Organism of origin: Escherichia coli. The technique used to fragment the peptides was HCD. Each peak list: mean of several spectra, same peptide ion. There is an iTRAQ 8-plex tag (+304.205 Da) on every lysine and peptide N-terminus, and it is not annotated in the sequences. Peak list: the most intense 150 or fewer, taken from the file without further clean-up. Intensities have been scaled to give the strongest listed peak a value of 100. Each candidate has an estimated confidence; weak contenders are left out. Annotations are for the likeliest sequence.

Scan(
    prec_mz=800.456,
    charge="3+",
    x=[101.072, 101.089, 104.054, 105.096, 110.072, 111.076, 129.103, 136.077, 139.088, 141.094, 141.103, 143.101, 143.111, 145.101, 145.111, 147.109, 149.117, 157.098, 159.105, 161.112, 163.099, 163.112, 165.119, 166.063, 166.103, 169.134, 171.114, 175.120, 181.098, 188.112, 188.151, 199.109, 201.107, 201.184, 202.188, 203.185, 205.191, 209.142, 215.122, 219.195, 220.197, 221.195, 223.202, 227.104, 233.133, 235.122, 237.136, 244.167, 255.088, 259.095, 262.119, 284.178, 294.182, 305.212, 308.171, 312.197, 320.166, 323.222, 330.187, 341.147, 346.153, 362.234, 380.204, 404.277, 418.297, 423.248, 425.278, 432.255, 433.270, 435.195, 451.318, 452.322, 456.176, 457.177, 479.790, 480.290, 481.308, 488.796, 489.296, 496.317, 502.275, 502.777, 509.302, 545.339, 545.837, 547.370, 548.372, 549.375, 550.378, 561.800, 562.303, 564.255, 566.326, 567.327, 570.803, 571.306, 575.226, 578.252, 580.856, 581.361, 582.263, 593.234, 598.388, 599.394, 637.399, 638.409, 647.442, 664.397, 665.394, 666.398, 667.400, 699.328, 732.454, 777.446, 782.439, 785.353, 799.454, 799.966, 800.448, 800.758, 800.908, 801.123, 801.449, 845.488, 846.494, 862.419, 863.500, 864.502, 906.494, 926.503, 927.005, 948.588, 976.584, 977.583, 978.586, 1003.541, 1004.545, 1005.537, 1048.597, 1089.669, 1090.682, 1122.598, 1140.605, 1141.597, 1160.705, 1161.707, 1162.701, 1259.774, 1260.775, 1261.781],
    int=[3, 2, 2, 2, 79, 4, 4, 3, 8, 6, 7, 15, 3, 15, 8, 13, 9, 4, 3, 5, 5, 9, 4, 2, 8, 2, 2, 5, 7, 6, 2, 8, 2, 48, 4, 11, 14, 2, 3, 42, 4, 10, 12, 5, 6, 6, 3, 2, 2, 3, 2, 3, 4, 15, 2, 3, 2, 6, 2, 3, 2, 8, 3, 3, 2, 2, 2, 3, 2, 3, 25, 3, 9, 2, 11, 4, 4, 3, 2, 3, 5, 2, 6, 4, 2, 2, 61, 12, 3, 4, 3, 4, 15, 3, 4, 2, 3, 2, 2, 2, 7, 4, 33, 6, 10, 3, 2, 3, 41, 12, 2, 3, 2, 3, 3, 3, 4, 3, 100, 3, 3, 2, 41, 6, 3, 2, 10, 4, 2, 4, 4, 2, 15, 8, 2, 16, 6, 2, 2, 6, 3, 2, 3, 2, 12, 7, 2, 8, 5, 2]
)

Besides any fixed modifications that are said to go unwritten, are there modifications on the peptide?
No, none.

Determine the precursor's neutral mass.
Using (m/z − 1.00728) × 3, the mass is 2398.346 Da.

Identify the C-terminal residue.
Lysine (K)

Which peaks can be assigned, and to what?
451.318  y1 +K
548.372  y2 +P
777.446  y4 +ND
906.494  y5 +E
1003.541  y6 +P
502.275  y6^2
1140.605  y7 +H
570.803  y7^2
362.234  b1 +G
509.302  b2 +F
566.326  b3 +G
665.394  b4 +V
863.500  b6 +PT
976.584  b7 +L
1089.669  b8 +I
1160.705  b9 +A
1259.774  b10 +V
926.503  b15^2
1122.598  y7-H2O
561.800  y7-H2O^2
845.488  b6-H2O
481.308  a2
637.399  a4
948.588  a7
129.103  int GV-CO
157.098  int GV
171.114  int AV
181.098  int PT-H2O
199.109  int PT
209.142  int VH-CO
227.104  int PE
235.122  int HP
237.136  int VH
294.182  int PTL-H2O
308.171  int AVH
312.197  int PTL
341.147  int PEN
425.278  int PTLI
456.176  int PEND
496.317  int PTLIA
110.072  H immonium
305.212  cleaved tag
111.076  H immonium 13C
452.322  y1 13C
457.177  int PEND 13C
502.777  y6^2 13C
549.375  y2 13C
550.378  y2 13C2
562.303  y7-H2O^2 13C
567.327  b3 13C
571.306  y7^2 13C
638.409  a4 13C
666.398  b4 13C
667.400  b4 13C2
846.494  b6-H2O 13C
864.502  b6 13C
927.005  b15^2 13C
977.583  b7 13C
978.586  b7 13C2
1004.545  y6 13C
1005.537  y6 13C2
1090.682  b8 13C
1141.597  y7 13C
1161.707  b9 13C
1162.701  b9 13C2
1260.775  b10 13C
1261.781  b10 13C2

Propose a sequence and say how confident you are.
- GFGVPTLIAVHPENDPK | very strong, 99%